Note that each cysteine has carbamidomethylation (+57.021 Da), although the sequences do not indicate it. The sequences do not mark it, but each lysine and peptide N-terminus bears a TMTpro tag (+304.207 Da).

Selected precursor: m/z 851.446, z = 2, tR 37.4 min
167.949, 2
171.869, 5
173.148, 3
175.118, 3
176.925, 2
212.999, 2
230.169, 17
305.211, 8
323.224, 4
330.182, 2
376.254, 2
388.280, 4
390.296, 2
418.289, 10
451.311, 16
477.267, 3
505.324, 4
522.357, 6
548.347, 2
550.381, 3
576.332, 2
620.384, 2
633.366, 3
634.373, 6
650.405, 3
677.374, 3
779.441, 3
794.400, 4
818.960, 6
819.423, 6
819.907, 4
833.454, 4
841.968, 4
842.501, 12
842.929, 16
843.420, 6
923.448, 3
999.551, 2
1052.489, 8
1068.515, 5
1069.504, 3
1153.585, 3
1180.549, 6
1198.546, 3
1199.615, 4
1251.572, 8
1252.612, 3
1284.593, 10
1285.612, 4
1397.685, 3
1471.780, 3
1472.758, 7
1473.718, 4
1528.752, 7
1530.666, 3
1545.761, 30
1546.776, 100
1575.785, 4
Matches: {"LSECEEQAK": "99%"}
Share of listed intensity explained: 29%
Cleavages seen: 8 of 8
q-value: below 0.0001
Protein match: Staphylococcal nuclease domain-containing protein 1 (SND1, Q7KZF4)
Taxon: Homo sapiens
Residues whose order the peaks leave open: none
Fragment assignments: y1 +K at 451.311 | y2 +A at 522.357 | y3 +Q at 650.405 | y4 +E at 779.441 | y6 +CE at 1068.515 | y8 +SE at 1284.593 | b1 +L at 418.289 | b2 +S at 505.324 | b3 +E at 634.373 | b4 +C at 794.400 | b5 +E at 923.448 | b6 +E at 1052.489 | b7 +Q at 1180.549 | b8 +A at 1251.572 | a1 at 390.296 | precursor-NH3^2 at 842.929 | intact tag at 305.211

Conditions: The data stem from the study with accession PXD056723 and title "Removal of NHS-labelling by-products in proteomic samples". Organisms in this study: Homo sapiens and Bos taurus. Sample details: strain: Expi293; material: cell line tryptic peptides; treatment: Tris quench. Peptides were generated by digestion with trypsin. The measurements used Orbitrap Ascend as the mass spectrometer and HCD for fragmentation.